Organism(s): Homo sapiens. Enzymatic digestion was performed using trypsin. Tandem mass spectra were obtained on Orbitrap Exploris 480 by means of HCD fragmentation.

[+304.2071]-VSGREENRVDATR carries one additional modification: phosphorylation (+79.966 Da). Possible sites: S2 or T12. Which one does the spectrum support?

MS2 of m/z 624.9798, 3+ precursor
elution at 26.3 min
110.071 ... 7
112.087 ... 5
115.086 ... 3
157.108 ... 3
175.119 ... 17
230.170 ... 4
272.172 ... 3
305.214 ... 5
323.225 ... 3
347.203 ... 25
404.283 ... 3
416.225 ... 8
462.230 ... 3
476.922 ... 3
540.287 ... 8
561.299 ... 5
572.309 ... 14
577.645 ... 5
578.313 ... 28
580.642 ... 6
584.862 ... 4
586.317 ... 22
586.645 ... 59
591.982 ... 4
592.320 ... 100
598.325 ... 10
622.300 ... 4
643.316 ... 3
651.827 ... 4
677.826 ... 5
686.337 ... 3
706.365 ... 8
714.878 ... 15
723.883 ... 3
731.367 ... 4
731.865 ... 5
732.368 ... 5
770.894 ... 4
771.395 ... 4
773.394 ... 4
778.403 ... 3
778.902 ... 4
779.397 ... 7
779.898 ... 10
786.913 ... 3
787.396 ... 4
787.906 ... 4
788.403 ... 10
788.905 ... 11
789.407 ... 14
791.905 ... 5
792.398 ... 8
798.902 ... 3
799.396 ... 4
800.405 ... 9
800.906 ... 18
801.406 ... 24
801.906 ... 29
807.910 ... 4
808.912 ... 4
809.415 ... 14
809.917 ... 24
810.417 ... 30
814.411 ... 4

The site is S2: [+304.2071]-VS[+79.9663]GREENRVDATR. It is S2, and not T12, that fits y3 at 347.203, y7++ at 416.225 and y5 at 561.299.

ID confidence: 0.99
Peaks accounted for: 112.087 (imm R-NH3), 157.108 (y1-H2O), 175.119 (y1), 305.214 (intact tag), 347.203 (y3), 404.283 (b1), 416.225 (y7++), 462.230 (y4), 561.299 (y5), 592.320 (precursor-H3PO4+++), 643.316 (y11-NH3++), 651.827 (y11++), 686.337 (y12-H3PO4++), 714.878 (b10-H3PO4++), 814.411 (y7-NH3)